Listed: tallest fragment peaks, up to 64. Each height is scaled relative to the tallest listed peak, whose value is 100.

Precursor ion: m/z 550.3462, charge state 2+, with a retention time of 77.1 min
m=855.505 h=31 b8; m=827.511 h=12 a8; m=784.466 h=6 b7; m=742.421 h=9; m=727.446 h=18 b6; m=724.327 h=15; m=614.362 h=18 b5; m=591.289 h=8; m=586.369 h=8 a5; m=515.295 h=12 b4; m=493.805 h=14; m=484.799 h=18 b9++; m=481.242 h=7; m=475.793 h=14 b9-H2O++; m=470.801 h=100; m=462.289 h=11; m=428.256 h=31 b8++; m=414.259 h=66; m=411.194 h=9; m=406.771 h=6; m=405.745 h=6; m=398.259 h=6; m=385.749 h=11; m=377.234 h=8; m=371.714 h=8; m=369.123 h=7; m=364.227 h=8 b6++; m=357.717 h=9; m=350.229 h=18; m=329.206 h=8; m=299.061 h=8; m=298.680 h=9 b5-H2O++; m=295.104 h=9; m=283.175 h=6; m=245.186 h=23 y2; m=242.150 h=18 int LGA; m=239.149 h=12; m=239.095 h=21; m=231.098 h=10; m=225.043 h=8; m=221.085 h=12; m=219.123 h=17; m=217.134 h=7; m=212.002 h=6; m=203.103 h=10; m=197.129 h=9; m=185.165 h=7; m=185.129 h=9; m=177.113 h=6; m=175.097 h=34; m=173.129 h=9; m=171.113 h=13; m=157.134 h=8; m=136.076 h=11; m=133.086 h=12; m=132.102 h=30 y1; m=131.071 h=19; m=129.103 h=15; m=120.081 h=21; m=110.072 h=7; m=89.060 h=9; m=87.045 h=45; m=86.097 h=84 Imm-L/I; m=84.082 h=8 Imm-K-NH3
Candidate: RETKVLGALL, probability 0.99
Calculated mass: 1098.6761 Da
Mass error: +1.6 ppm
Explained intensity: 34%
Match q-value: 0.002
Organism: Homo sapiens
Order not shown by the fragments: R1-K4

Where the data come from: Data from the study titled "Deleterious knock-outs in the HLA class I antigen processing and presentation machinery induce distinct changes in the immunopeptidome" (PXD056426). The sample originates from Homo sapiens. Experimental condition: strain: HAP1; material: cultured cells; extract: HLA class I immunopeptides (W6/32 immunoprecipitation). Undigested sample; no protease applied. Acquired on Q Exactive HF with HCD.